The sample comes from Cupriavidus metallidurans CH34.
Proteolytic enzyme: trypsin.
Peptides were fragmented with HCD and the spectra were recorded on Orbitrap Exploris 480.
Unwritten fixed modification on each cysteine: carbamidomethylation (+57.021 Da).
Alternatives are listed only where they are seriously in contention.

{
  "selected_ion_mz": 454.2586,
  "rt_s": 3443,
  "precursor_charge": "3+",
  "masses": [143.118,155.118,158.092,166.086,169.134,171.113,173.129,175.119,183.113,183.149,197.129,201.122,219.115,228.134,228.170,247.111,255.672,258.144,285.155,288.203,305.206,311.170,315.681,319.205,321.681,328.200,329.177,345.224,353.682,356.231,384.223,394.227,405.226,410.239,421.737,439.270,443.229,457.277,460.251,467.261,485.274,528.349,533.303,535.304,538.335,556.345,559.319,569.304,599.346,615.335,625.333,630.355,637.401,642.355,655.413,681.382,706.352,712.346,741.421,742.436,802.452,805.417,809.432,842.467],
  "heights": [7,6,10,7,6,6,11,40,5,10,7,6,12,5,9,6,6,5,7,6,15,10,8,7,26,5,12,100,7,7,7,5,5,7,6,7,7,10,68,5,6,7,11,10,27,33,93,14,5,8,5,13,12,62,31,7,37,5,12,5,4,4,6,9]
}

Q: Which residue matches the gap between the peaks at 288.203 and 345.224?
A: The spacing comes out at 57.021. That corresponds to glycine (G), residue mass 57.021.

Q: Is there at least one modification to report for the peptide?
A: Yes, as follows: oxidation on M8 and deamidation on N10.

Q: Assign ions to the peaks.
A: internal GL-CO 143.118 | y1-NH3+ 158.092 | internal GL 171.113 | internal TV-CO 173.129 | y1+ 175.119 | internal TV-H2O 183.113 | internal TV 201.122 | internal VM[Oxidation]-CO 219.115 | internal GGL 228.134 | b2+ 228.170 | internal VM[Oxidation] 247.111 | y2+ 288.203 | b7-H2O++ 319.205 | y6-CH4SO++ 321.681 | y3-NH3+ 328.200 | y3+ 345.224 | y6++ 353.682 | internal KGGL 356.231 | y4-NH3+ 443.229 | y4+ 460.251 | a6+ 528.349 | b6-H2O+ 538.335 | b6+ 556.345 | y5+ 559.319 | b7-H2O+ 637.401 | y6-CH4SO+ 642.355 | b7+ 655.413 | y6+ 706.352 | y7-CH4SO+ 741.421 | b8+ 802.452 | y7+ 805.417 | y8-CH4SO+ 842.467

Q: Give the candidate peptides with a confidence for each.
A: VKGGLTVM[Oxidation]VN[Deamidated]GIR (99%)

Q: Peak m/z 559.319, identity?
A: m/z 559.319, ion y5+, the last 5 residues (VNGIR), charge 1+.

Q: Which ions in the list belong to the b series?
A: b2, b6, b7 and b8.